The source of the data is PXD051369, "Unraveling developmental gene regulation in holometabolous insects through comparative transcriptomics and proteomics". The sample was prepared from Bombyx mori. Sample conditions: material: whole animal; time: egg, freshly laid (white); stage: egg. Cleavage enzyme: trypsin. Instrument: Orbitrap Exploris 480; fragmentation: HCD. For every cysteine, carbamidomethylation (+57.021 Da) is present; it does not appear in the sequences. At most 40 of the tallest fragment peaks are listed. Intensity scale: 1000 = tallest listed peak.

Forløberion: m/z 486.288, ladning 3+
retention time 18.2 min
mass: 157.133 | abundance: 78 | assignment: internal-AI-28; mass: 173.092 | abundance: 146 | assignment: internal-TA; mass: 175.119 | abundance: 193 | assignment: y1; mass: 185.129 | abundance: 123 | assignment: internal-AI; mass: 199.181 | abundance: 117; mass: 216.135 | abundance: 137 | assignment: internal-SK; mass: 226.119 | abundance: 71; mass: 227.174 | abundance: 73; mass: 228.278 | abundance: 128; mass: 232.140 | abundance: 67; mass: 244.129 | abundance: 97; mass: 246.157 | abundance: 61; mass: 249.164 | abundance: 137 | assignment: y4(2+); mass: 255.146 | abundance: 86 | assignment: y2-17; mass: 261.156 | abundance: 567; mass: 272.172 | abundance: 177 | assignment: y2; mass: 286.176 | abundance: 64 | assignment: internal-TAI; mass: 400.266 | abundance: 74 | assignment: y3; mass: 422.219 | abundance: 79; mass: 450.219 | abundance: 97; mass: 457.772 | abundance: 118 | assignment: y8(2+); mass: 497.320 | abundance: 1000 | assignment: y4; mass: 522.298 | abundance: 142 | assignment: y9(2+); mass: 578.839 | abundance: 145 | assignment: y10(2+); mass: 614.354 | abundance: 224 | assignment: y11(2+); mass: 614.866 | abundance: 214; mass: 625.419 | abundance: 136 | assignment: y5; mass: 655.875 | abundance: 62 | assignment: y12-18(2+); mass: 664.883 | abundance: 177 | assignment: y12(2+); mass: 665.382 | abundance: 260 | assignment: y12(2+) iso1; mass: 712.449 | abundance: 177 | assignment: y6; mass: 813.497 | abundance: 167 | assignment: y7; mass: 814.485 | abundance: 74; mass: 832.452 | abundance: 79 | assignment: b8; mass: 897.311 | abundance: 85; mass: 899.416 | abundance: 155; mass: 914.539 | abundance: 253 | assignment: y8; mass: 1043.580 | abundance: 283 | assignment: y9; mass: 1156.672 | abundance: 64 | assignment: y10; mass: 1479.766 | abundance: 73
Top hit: KTAIETTSKPKPR (secure, 99%)
Modified residues: none; Calculated mass: 1455.8409 Da; Intensity explained: 70%; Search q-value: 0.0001; Source protein: Short-chain dehydrogenase/reductase (BmSDR1, D4Q9I1); Species: Bombyx mori